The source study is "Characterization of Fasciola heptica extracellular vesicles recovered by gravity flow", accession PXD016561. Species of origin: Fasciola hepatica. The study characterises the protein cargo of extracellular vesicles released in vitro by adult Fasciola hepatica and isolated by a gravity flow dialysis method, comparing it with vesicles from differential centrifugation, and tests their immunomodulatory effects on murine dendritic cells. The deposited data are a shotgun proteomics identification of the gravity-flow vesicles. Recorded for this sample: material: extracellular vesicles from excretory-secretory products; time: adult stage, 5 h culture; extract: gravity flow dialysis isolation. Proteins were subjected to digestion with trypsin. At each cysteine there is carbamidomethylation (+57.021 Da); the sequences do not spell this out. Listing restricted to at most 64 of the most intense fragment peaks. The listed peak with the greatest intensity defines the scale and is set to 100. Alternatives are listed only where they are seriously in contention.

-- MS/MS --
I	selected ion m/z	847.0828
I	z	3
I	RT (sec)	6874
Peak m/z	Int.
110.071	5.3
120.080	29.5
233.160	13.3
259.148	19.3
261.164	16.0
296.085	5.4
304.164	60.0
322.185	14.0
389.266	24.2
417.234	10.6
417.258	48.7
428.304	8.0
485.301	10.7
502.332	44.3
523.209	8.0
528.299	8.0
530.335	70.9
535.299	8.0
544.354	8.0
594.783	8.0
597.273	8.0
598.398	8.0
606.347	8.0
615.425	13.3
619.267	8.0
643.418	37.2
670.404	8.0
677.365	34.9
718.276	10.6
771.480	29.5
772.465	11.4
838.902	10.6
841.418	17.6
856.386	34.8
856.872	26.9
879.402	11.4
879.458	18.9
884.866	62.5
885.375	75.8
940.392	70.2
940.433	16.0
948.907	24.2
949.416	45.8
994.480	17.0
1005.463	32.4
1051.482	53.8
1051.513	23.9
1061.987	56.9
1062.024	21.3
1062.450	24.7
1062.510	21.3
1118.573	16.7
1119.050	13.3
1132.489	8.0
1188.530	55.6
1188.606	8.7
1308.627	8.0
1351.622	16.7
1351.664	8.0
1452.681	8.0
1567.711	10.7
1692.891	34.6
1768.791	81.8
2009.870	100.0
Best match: GVFILLQGGSDTYHGDSDAANVFR
How sure: high
Elemental formula: C112H167N31O37
Monoisotopic mass: 2538.2139 Da
Mass error: +5.0 ppm
Neutral mass: 2538.227 Da
Matched peaks:
ion	m/z
y(2)	322.185
y(4)	535.299
y(5)	606.347
y(6)	677.365
y(10)	1051.482
y(11)	1188.530
y(11)²⁺	594.783
y(12)	1351.622
y(17)²⁺	884.866
y(18)²⁺	948.907
y(19)	2009.870
y(19)²⁺	1005.463
y(20)²⁺	1061.987
b(3)	304.164
b(4)	417.258
b(5)	530.335
b(6)	643.418
b(7)	771.480
b(12)	1188.606
b(13)	1351.664
y(18)-NH3²⁺	940.392
a(6)	615.425
parent-NH3³⁺	841.418
Imm-H	110.071
Imm-F	120.080
y(18)²⁺ M+1	949.416